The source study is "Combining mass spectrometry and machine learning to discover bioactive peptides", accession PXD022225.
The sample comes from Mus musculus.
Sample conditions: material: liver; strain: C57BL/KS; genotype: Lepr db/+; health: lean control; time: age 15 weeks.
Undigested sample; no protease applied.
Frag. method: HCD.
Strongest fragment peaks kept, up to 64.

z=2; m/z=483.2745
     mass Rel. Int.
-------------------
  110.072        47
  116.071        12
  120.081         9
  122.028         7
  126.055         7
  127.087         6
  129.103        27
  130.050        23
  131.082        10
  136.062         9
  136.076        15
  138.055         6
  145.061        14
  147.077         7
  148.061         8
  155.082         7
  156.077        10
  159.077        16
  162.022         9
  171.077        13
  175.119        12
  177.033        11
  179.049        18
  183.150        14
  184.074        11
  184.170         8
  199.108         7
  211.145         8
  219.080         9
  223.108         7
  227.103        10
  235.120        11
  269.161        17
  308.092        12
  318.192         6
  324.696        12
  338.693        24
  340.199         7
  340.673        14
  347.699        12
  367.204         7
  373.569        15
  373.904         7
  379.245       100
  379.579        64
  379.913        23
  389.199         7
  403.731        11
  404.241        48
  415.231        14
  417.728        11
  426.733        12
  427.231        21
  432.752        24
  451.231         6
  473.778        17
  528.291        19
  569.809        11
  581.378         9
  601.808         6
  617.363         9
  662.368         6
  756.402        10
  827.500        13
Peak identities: y(2) +HI 269.161, y(3) +A 340.199, y(5) +KI 581.378, y(7)^2+ +PE 404.241, y(8)^2+ +G 432.752, b(2) +TG 159.077, b(8)^2+ 417.728, a(2) 131.082, immonium H 110.072
Putative IDs:
* TGPEKIAHI (99%)
Modifications: none
Mass error: +0.3 ppm
Matched intensity: 20%
Bond coverage: 6 of 8
Order not shown by the fragments: P3-E4, K5-I6